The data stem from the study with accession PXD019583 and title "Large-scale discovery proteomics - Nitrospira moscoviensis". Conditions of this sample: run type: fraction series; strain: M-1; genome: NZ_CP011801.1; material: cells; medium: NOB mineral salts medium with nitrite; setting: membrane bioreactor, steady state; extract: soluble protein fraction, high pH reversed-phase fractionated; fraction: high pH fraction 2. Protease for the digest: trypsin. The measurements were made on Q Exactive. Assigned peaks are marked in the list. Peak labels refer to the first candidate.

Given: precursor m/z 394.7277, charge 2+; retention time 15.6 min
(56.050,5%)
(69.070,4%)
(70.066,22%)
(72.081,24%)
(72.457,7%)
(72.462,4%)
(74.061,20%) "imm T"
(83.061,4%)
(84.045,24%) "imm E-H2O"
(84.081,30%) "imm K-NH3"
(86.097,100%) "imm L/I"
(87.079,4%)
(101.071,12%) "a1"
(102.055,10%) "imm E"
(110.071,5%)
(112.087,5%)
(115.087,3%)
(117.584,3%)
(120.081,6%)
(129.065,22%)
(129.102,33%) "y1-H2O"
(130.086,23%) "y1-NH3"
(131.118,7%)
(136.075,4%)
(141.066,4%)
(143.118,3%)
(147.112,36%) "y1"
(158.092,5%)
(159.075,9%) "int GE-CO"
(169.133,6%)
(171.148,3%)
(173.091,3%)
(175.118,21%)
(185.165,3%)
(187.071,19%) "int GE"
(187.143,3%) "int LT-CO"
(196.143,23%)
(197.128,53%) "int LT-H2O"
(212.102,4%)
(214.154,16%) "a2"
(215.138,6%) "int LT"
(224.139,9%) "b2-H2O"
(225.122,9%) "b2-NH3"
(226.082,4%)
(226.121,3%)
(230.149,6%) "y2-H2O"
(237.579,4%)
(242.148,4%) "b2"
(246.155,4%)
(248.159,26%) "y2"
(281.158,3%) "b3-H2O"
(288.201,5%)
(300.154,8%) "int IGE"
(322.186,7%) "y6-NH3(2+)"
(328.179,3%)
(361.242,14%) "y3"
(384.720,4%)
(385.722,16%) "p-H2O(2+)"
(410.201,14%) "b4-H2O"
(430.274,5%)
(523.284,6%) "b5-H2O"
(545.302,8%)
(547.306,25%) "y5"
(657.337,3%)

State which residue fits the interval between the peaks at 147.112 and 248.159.
It works out to 101.047, which fits threonine (T) (residue mass 101.048).

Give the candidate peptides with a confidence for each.
QIGELTK (95%)

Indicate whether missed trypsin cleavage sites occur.
No site was missed.